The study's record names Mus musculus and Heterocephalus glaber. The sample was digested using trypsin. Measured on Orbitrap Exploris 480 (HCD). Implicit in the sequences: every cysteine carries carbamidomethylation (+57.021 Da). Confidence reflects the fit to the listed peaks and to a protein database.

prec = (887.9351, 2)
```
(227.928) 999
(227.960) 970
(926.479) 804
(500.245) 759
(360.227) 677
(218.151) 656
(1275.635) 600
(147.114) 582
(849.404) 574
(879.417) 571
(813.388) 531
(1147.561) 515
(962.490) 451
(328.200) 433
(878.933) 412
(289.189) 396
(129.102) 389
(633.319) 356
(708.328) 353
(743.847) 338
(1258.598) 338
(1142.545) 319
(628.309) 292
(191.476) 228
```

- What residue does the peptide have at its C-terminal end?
  Lysine, written K.

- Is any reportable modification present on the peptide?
  No, there is none to report.

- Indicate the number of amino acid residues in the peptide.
  19 residues long.

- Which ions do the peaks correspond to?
  - y1 +K, 147.114
- y2 +A, 218.151
- y3 +A, 289.189
- y4 +A, 360.227
- y7 +TGD, 633.319
- y9 +SE, 849.404
- y10 +L, 962.490
- y12 +GQ, 1147.561
- y13 +Q, 1275.635
- b4, 328.200
- b6 +GD, 500.245
- b7 +Q, 628.309
- b9 +GQ, 813.388
- b10 +L, 926.479
- b12 +SE, 1142.545
- b15 2+ +TGD, 708.328
- b16 2+ +A, 743.847
- y1-H2O, 129.102
- y13-NH3, 1258.598
- precursor-H2O 2+, 878.933
- precursor-NH3 2+, 879.417

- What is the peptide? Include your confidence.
  KGAAGDQGQLSETGDAAAK (confidence 99%)